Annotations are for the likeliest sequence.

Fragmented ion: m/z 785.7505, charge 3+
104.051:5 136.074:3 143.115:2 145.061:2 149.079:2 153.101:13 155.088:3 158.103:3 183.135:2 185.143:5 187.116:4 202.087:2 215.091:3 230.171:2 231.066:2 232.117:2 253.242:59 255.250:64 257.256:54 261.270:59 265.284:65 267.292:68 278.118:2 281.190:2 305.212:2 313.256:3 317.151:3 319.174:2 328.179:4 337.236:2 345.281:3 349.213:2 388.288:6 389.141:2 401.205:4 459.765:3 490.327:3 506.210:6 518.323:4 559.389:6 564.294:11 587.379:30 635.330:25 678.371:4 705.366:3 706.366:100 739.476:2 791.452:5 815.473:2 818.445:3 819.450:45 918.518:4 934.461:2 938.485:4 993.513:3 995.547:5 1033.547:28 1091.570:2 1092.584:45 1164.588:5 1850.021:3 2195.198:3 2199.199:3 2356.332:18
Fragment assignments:
| m/z | ion |
|---|---|
| 278.118 | y2 |
| 506.210 | y4 |
| 1092.584 | y7 |
| 564.294 | b3 |
| 635.330 | b4 |
| 706.366 | b5 |
| 819.450 | b6 |
| 918.518 | b7 |
| 1033.547 | b8 |
| 1164.588 | b9 |
| 1850.021 | b13 |
| 678.371 | a5 |
| 791.452 | a6 |
| 587.379 | PGK[TMTpro] internal |
| 815.473 | PGK[TMTpro]PM internal |
| 104.051 | imm. M |
| 305.212 | whole tag |
Ranked matches:
1. [TMTpro]-SGDAAIVDMVPGK[TMTpro]PMC[Carbamidomethyl]V | 0.99
Precursor mass error: +0.1 ppm
Bond coverage: 10 of 16
Cleavage: one end was not made by the enzyme
Order not shown by the fragments: S1-D3, P11-K13, P14-M15, C16-V17

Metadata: The sample material stems from Cricetulus griseus. The sample: run type: fraction series; strain: CHO-K1 GS; material: cells; extract: tryptic peptides, high pH reversed-phase fraction; fraction: fraction 3. The digestion used trypsin. These spectra were measured on timsTOF Pro.